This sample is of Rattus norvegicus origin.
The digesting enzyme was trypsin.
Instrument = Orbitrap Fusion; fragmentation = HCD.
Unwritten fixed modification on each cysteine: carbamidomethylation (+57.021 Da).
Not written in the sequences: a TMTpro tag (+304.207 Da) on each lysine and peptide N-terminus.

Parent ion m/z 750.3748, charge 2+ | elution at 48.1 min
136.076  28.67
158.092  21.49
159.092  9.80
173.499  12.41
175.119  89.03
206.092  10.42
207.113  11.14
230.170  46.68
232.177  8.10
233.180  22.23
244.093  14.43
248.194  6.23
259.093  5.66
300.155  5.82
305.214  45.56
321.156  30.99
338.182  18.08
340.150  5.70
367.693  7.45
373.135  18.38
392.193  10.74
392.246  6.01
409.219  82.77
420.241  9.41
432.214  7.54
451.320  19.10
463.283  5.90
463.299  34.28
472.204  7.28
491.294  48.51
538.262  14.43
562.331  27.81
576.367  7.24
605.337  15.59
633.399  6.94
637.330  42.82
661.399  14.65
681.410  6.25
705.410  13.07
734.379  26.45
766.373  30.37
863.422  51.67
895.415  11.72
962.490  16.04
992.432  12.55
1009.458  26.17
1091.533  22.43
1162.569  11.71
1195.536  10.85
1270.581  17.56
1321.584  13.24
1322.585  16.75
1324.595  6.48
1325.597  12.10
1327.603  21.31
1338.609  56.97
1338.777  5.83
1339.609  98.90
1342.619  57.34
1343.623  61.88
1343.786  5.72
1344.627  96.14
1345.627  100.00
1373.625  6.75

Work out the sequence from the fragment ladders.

With a charge of 2+, the precursor at m/z 750.3748 amounts to 1498.735 Da as a neutral molecule.

In the y series, reading runs from the C-terminus and begins at water plus a proton (19.018):
y1 175.119: +156.101 = R
y2 338.182: +163.063 = Y
y3 409.219: +71.037 = A
y4 538.262: +129.043 = E
y5 637.330: +99.068 = V
y6 766.373: +129.043 = E
y7 895.415: +129.042 = E
y8 1009.458: +114.043 = N
The whole peptide (MH+) lies 490.28 above the last y ion, matching W with the terminal +304.21

Series: b; read from: N-terminus; start: a proton (1.007):
b1 491.294: +490.287 = W with the terminal +304.21
b2 605.337: +114.043 = N
b3 734.379: +129.042 = E
b4 863.422: +129.043 = E
b5 962.490: +99.068 = V
b6 1091.533: +129.043 = E
b7 1162.569: +71.036 = A
From the final b ion to the whole peptide (MH+ minus water): 319.16 = a gap that may be R + Y (this step gives no order)

The peptide assignment is WNEEVEAYR, for which the calculated mass is 1498.738 Da.

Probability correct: 99%
Marked peaks: {"y1": 175.119, "y2": 338.182, "y3": 409.219, "y4": 538.262, "y5": 637.330, "y6": 766.373, "y7": 895.415, "y8": 1009.458, "b1": 491.294, "b2": 605.337, "b3": 734.379, "b4": 863.422, "b5": 962.490, "b6": 1091.533, "b7": 1162.569, "y1-NH3": 158.092, "y2-NH3": 321.156, "y3-NH3": 392.193, "y8-NH3": 992.432, "a1": 463.299, "internal NE": 244.093, "internal EE": 259.093, "internal VEA": 300.155, "internal NEE": 373.135, "internal NEEV": 472.204, "Y immonium": 136.076, "W immonium": 159.092, "tag ion": 305.214}